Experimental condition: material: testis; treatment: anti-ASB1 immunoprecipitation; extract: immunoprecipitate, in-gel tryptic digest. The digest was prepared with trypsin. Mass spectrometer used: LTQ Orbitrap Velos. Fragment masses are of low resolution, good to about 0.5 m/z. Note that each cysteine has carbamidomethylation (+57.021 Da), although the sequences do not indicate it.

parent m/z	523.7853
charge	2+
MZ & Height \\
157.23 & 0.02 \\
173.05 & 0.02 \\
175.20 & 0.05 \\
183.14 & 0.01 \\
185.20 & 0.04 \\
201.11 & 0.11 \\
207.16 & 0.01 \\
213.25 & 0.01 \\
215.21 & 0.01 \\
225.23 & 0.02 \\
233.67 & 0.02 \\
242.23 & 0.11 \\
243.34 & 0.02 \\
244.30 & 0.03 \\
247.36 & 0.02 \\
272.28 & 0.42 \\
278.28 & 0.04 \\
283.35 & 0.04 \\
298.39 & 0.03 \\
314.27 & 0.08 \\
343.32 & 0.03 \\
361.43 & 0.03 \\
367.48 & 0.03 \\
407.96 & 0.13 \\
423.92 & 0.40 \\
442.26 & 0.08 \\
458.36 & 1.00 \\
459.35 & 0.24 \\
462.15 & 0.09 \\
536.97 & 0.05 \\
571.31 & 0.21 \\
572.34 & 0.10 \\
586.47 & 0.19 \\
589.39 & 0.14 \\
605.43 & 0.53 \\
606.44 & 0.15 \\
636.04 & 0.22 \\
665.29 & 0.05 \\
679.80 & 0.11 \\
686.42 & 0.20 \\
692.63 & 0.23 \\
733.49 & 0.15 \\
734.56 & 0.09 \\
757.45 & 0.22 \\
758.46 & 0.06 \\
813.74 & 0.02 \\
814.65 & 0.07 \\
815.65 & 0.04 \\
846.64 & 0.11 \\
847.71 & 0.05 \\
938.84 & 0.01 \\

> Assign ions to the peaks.
175.20 -> y(1) | 361.43 -> y(3) | 458.36 -> y(4) | 605.43 -> y(5) | 733.49 -> y(6) | 367.48 -> y(6)++ | 846.64 -> y(7) | 423.92 -> y(7)++ | 201.11 -> b(2) | 314.27 -> b(3) | 442.26 -> b(4) | 589.39 -> b(5) | 686.42 -> b(6) | 157.23 -> y(1)-H2O | 244.30 -> y(2)-H2O | 343.32 -> y(3)-H2O | 183.14 -> b(2)-H2O | 571.31 -> b(5)-H2O | 173.05 -> a(2) | 459.35 -> y(4) iso1 | 606.44 -> y(5) iso1 | 734.56 -> y(6) iso1 | 847.71 -> y(7) iso1

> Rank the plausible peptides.
1. AELQFPVSR (99%)

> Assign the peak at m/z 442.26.
Peak m/z 442.26 -> b(4): the first 4 residues (AELQ), charge 1+.

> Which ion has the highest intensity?
That peak, m/z 458.36, is y(4): the last 4 residues (PVSR), charge 1+.

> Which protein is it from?
Histone H2A-Bbd type 1 (H2ab1, Q9CQ70), residues 19 to 27 (not unique: other genes encoding it, 1).

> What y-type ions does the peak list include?
y1, y3, y4, y5, y6 and y7.